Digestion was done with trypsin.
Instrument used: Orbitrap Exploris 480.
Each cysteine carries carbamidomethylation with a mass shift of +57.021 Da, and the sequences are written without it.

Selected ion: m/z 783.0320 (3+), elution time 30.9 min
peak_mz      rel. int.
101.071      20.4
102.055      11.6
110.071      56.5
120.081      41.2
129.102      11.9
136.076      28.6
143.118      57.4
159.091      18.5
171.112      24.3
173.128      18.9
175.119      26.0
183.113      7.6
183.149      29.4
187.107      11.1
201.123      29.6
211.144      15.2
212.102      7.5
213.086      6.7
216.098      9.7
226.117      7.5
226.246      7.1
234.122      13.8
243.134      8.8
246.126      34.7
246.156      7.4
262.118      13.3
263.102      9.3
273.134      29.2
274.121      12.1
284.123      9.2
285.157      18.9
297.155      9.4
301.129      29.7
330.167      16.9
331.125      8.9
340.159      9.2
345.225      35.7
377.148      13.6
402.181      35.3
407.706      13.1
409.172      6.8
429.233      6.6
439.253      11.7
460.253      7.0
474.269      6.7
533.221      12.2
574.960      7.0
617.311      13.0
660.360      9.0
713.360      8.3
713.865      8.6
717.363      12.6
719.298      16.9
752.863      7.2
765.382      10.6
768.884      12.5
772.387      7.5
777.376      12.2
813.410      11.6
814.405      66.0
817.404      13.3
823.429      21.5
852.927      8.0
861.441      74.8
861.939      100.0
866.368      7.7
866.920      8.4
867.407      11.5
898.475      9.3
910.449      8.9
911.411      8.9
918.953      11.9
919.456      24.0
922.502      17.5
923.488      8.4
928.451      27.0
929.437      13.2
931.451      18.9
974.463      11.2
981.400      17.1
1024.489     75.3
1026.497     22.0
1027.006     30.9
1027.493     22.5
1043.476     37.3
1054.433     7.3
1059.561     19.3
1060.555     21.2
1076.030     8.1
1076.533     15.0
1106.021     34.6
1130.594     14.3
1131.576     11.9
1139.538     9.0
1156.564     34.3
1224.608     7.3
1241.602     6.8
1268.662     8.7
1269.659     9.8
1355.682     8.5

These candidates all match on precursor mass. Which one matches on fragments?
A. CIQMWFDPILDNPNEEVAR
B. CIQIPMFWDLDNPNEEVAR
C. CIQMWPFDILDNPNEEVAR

Choice A, CIQMWFDPILDNPNEEVAR. Totals of matched b and y ions: 17 for A, 12 for B and 15 for C.

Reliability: almost certain
Peak identities: y7 814.405; Imm-F 120.081; y9 1043.476; y3 345.225; b3 402.181; a2 246.126; y10 1156.564; y8 928.451; y1 175.119; Imm-Q 101.071; Imm-W 159.091; b7 981.400; b5 719.298; y7^2 407.706; y6 717.363; b4 533.221; b2 274.121; internal DPIL 439.253; Imm-E 102.055; y11 1269.659; y10-NH3 1139.538; y8-H2O 910.449; y8-NH3 911.411; b6 866.368; y2 246.156; y4 474.269